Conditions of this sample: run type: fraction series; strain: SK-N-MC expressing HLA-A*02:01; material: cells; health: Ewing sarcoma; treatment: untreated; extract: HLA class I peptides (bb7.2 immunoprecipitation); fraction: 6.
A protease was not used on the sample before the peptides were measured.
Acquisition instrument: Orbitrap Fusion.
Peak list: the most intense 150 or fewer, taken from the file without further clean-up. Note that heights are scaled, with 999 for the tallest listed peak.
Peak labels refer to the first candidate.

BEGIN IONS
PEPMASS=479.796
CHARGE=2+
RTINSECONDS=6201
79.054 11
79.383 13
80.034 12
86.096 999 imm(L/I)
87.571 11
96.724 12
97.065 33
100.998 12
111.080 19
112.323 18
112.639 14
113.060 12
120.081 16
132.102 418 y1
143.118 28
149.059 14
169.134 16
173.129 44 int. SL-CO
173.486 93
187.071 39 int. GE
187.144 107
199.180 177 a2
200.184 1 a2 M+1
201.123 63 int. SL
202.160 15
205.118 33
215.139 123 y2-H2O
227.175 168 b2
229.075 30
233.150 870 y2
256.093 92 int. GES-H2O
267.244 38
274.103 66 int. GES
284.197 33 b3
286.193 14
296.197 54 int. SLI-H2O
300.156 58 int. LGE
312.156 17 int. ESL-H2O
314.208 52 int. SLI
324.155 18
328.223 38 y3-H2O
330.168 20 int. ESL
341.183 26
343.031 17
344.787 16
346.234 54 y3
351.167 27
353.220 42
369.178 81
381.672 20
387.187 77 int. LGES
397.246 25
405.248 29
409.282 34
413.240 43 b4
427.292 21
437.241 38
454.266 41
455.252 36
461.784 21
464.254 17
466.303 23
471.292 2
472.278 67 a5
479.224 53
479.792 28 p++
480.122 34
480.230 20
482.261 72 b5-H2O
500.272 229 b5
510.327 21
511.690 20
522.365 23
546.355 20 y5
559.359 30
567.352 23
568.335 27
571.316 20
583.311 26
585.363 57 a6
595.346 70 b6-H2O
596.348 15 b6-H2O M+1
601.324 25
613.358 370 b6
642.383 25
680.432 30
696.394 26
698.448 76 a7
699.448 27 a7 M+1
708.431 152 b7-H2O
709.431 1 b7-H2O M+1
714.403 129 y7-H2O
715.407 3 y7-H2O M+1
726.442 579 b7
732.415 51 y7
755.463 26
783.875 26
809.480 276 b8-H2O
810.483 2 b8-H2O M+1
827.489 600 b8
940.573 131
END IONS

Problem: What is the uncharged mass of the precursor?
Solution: The calculation (m/z − 1.00728) × 2 returns 957.577 Da.

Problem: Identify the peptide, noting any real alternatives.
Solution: ILGESLITL - almost certain